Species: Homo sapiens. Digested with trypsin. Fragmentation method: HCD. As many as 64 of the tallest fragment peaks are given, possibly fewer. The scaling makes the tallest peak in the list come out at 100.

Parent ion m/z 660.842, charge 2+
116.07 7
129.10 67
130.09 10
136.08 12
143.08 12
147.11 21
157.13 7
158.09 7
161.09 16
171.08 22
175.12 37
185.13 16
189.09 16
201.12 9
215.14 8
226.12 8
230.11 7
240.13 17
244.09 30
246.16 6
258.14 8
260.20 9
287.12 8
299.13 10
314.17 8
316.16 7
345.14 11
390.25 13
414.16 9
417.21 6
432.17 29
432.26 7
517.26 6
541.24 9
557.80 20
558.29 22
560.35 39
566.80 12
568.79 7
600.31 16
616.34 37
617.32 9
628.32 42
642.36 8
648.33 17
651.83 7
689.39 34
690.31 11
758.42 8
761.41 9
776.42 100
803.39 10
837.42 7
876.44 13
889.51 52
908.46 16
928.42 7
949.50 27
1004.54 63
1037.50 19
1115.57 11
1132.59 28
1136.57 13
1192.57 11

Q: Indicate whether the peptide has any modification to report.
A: No modification to report.

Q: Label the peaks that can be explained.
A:
129.10: y1-H2O
130.09: y1-NH3
147.11: y1
161.09: a2
171.08: b2-H2O
189.09: b2
201.12: int. LS
230.11: int. TQ
240.13: int. GIS-H2O
244.09: int. QD
258.14: int. GIS
299.13: b3-H2O
345.14: int. TQD
390.25: y3
414.16: b4-H2O
432.17: b4
557.80: y10-H2O^2+
558.29: y10-NH3^2+
560.35: y5
566.80: y10^2+
617.32: y11^2+
651.83: precursor-H2O^2+
689.39: y6
758.42: y7-H2O
776.42: y7
889.51: y8
1004.54: y9
1115.57: y10-NH3
1132.59: y10

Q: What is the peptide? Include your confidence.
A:
1. STQDLSEGISRK	almost certain

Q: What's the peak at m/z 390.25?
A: The signal at m/z 390.25 is annotated y3: the last 3 residues (SRK), charge 1+.

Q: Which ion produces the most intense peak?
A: m/z 776.42 is y7: the last 7 residues (SEGISRK), charge 1+.

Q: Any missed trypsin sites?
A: 1, C-terminal to R11.